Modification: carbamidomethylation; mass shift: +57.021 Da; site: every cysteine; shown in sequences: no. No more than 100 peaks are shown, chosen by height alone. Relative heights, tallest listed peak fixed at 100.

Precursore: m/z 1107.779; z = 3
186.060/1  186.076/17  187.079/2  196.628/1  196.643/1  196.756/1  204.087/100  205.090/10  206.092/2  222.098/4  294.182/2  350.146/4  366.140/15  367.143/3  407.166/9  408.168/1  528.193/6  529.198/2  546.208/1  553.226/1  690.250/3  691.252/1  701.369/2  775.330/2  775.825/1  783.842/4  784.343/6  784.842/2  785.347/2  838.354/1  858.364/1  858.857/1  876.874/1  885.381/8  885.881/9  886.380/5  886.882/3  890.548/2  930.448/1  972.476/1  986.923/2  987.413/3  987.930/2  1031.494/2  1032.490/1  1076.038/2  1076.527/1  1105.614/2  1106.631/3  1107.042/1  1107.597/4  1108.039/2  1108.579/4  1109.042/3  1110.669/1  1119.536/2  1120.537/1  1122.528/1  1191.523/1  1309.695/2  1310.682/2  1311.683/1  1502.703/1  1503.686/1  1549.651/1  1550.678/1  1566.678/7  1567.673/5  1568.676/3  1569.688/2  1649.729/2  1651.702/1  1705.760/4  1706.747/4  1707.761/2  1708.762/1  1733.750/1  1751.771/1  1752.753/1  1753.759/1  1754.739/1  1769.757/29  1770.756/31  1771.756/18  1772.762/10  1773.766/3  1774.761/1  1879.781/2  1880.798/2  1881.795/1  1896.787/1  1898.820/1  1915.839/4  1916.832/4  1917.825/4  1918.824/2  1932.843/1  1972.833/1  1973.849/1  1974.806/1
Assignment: FNNCTNDM(+15.99)FLFK, glycosylated (about 1753 Da of glycan, composition uncertain), taking the precursor as the M+2 isotope peak (confidence 90%)
Explained peaks: y2 294.182; y5 701.369; y7 930.448; y8 1031.494; ox HexNAc-H2O 186.076; ox HexNAc 204.087; ox HexHexNAc 366.140; ox Hex2HexNAc 528.193; Y0²⁺ 783.842; Y1²⁺ 885.381; Y2²⁺ 986.923; Y0 1566.678; Y1 1769.757; Y1+Fuc 1915.839; Y2 1972.833; ox HexNAc-H2O iso1 187.079; ox HexNAc iso1 205.090; ox HexNAc iso2 206.092; ox HexHexNAc iso1 367.143; ox Hex2HexNAc iso1 529.198; Y0²⁺ iso1 784.343; Y0²⁺ iso2 784.842; Y0²⁺ iso3 785.347; Y1²⁺ iso1 885.881; Y1²⁺ iso2 886.380; Y1²⁺ iso3 886.882; y8 iso1 1032.490; Y0 iso1 1567.673; Y0 iso2 1568.676; Y0 iso3 1569.688; Y1 iso1 1770.756; Y1 iso2 1771.756; Y1 iso3 1772.762; Y1+Fuc iso1 1916.832; Y1+Fuc iso2 1917.825; Y1+Fuc iso3 1918.824; Y2 iso1 1973.849

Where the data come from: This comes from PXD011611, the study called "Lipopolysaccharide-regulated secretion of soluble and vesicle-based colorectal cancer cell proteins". Biological source: Homo sapiens. Recorded for this sample: health: colorectal cancer. Peptides were generated by digestion with trypsin. Instrument and fragmentation method: Q Exactive, HCD.